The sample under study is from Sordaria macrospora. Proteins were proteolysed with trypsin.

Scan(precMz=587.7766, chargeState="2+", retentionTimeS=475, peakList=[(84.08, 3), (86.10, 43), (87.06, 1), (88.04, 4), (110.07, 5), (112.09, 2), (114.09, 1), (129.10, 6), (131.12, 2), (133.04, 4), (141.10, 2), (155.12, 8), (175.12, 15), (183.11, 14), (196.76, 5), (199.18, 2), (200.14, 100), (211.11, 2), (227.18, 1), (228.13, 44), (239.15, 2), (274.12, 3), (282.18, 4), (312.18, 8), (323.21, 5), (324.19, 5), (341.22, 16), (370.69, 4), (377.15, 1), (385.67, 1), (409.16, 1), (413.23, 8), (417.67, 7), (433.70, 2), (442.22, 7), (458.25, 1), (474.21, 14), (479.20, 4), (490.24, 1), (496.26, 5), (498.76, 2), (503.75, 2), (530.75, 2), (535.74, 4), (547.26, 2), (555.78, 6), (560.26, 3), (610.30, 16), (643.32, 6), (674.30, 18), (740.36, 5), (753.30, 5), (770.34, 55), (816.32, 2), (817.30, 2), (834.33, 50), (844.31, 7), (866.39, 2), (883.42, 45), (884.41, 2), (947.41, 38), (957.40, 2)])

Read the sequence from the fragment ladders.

For the precursor at m/z 587.7766 in charge state 2+, the neutral mass is 1173.539 Da.

y ions in order from the C-terminus, measured from water plus a proton (19.018):
y1 175.12: +156.10 = R
y2 312.18: +137.06 = H
y3 413.23: +101.05 = T
y4 560.26: +147.03 = M(+15.99)
y5 674.30: +114.04 = N
y6 834.33: +160.03 = C(+57.02)
y7 947.41: +113.08 = L/I
End of the y ladder to MH+: 227.14 = a gap consistent with A + R, or L/I + N, or Q + V

b ladder, read from the N-terminal end, beginning with a proton (1.007):
b2 228.13: +227.12 = a gap consistent with A + R, or L/I + N, or Q + V
b3 341.22: +113.09 = L/I

Partial sequence: [227.12 Da]LC(cam)NM(ox)THR. L = Leu or Ile.

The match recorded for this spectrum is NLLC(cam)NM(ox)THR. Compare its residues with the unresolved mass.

227.12: NL, 227.127 by calculation
Total: 1173.538 Da calculated, 1173.539 Da from the precursor.

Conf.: 99%
Fragment matches: L/I immonium (86.10), a(1) (87.06), H immonium (110.07), R-NH3 immonium (112.09), C(cam) immonium (133.04), y(1) (175.12), int. LL-CO (199.18), a(2) (200.14), b(2)-NH3 (211.11), int. LL (227.18), b(2) (228.13), int. LC(cam) (274.12), y(2) (312.18), b(3)-H2O (323.21), b(3)-NH3 (324.19), b(3) (341.22), y(6)-CH4SO++ (385.67), y(6)-NH3++ (409.16), y(3) (413.23), y(6)++ (417.67), y(7)-CH4SO++ (442.22), y(7)++ (474.21), y(4)-CH4SO (496.26), y(8)-CH4SO++ (498.76), y(8)++ (530.75), p-CH4SO++ (555.78), y(4) (560.26), y(5)-CH4SO (610.30), y(5) (674.30), y(6)-CH4SO (770.34), y(6)-H2O (816.32), y(6)-NH3 (817.30), y(6) (834.33), y(7)-CH4SO (883.42), y(7) (947.41)